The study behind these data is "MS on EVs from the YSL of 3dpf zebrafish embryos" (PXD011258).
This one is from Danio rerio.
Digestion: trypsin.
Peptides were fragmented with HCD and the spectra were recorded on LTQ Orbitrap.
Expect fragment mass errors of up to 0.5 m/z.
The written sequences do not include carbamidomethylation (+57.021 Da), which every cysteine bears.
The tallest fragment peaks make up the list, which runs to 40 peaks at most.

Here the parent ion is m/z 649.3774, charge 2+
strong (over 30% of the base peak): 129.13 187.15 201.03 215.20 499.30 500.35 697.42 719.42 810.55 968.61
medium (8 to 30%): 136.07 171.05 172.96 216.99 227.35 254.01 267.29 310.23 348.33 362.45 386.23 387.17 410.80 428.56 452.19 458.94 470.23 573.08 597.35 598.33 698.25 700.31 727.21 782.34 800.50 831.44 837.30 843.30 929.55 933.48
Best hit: TDIGTLVVPNIR, almost certain, 99%
Mods: none; Monoisotopic mass: 1296.7402 Da; Error: +0.1 ppm; Explained intensity: 39%; Backbone bonds with an ion: 7 of 11; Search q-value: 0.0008
Fragment assignments:
b2	216.99
b4	387.17
b5-H2O	470.23
y4	499.30
y4 13C	500.35
y5	598.33
y6	697.42
y6 13C	698.25
b7	700.31
y7	810.55
y9	968.61